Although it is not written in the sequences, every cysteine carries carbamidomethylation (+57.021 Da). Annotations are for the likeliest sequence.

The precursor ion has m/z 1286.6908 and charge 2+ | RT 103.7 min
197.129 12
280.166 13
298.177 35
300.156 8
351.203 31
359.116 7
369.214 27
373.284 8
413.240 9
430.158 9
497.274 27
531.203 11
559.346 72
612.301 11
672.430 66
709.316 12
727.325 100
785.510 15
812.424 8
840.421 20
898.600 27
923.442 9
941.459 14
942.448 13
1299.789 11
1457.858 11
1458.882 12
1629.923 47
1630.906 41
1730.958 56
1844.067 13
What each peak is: 373.28 [y3], 559.35 [y5], 672.43 [y6], 785.51 [y7], 898.60 [y8], 1299.79 [y12], 1457.86 [y14], 1629.92 [y16], 1730.96 [y17], 300.16 [IGE internal], 413.24 [IIGE internal]
Matches:
* VATVQDDITGDGTTSNVLIIGELLK	good
Mods: none
Calculated monoisotopic mass: 2571.3643 Da
Precursor mass error: +1.1 ppm
Explained intensity: 44%
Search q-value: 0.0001
Order not shown by the fragments: V1-I8, G10-D11, G12-T13, T14-V17, G21-E22, L23-K25

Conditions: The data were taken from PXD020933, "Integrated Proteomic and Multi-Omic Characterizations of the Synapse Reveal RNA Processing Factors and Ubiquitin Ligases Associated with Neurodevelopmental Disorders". Organisms in this study: Homo sapiens and Mus musculus. The sample: strain: hiPSC-derived induced neurons; material: induced neurons; time: 3 weeks; extract: postsynaptic density fraction. Digestion enzyme: trypsin. Fragment spectra were generated by HCD and measured on Q Exactive.